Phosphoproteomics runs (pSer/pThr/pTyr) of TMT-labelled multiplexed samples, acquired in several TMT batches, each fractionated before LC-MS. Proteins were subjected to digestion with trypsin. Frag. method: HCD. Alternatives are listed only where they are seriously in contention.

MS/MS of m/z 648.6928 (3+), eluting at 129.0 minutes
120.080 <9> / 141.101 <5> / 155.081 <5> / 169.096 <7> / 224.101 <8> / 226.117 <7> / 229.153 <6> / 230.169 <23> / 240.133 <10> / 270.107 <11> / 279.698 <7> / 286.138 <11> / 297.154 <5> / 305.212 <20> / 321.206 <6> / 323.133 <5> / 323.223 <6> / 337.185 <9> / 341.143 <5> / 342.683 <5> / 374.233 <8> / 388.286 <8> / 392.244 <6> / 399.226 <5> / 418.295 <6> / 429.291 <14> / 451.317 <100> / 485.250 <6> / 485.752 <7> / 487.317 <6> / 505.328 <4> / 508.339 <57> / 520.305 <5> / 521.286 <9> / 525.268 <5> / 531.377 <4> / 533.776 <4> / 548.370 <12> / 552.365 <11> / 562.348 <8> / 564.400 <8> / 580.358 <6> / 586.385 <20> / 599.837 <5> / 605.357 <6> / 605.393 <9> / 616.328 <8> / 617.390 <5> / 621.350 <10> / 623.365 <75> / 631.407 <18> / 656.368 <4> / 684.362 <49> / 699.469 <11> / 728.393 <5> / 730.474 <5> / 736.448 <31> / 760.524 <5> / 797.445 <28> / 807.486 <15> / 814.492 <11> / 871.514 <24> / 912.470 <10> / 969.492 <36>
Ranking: unidentified
Measured neutral mass: 1943.057 Da